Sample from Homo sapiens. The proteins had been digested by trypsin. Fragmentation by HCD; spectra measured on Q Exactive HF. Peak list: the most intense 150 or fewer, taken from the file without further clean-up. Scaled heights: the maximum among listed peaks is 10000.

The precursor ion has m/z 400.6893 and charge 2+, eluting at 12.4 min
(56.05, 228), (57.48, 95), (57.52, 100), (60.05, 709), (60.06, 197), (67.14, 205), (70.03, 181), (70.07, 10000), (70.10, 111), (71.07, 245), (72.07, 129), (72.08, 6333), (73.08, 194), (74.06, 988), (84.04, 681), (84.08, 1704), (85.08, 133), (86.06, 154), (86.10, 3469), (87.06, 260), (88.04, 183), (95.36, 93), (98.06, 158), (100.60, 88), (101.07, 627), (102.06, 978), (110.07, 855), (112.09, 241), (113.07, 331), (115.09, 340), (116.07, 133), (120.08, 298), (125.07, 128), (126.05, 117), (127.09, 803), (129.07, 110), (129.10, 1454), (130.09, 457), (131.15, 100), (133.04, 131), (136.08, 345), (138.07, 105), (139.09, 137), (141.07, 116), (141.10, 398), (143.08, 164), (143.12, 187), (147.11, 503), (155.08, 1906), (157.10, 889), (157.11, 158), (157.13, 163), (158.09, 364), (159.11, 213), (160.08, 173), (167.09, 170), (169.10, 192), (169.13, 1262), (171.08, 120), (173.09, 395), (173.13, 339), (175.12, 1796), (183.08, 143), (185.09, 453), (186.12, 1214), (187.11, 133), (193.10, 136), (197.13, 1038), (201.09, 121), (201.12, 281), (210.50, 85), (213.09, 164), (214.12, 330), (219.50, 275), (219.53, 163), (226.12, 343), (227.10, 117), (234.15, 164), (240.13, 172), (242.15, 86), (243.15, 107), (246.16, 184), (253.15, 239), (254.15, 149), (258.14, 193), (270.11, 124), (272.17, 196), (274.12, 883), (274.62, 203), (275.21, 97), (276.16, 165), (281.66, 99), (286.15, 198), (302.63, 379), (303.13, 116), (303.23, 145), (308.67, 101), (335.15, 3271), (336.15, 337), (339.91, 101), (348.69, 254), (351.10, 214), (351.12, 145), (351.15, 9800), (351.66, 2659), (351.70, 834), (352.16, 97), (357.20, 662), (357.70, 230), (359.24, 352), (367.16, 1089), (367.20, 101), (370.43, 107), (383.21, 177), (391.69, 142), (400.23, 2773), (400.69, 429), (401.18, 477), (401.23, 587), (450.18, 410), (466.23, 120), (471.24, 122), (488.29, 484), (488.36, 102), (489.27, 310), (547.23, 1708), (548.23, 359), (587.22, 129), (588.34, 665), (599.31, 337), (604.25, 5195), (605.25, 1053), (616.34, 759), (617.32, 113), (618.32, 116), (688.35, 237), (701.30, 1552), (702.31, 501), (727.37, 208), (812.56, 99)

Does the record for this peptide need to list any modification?
Yes. Modification(s): carbamidomethylation on C6.

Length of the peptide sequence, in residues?
7 residues in total.

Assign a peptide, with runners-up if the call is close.
VPGPDC(cam)R
Estimated confidence: 99%

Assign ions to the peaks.
70.07 imm. P, 71.07 imm. P iso1, 72.08 imm. V, 73.08 imm. V iso1, 88.04 imm. D, 112.09 imm. R-17, 127.09 internal PG-28, 133.04 imm. C(cam), 155.08 internal PG, 157.11 y1-18, 158.09 y1-17, 169.13 a2, 175.12 y1, 185.09 internal PD-28, 197.13 b2, 213.09 internal PD, 254.15 b3, 270.11 internal GPD, 274.12 y4^2, 274.62 y4^2 iso1, 302.63 y5^2, 303.13 y5^2 iso1, 335.15 y2, 336.15 y2 iso1, 351.15 y6^2, 351.66 y6^2 iso1, 352.16 y6^2 iso2, 367.16 internal PGPD, 400.69 precursor^2, 450.18 y3, 466.23 b5, 547.23 y4, 548.23 y4 iso1, 587.22 y5-17, 604.25 y5, 605.25 y5 iso1, 701.30 y6, 702.31 y6 iso1